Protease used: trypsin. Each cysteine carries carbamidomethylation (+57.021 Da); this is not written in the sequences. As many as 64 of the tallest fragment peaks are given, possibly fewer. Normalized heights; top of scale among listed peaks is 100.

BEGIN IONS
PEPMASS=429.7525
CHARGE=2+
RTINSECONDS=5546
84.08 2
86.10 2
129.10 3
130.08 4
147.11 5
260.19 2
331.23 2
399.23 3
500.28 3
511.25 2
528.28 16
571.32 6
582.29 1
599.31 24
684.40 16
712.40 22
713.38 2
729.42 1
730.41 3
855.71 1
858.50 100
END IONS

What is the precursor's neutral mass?
Subtract 1.00728 from the m/z and multiply the result by 2: 857.490 Da.

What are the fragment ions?
y3+ 331.23
b3+ 399.23
b4+ 528.28
b5+ 599.31
b6+ 712.40
y1-NH3+ 130.08
b4-NH3+ 511.25
b5-NH3+ 582.29
a4+ 500.28
a5+ 571.32
a6+ 684.40
parent+ 858.50
imm K-NH3 84.08
imm L/I 86.10

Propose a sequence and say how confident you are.
  RLEEALK - 0.95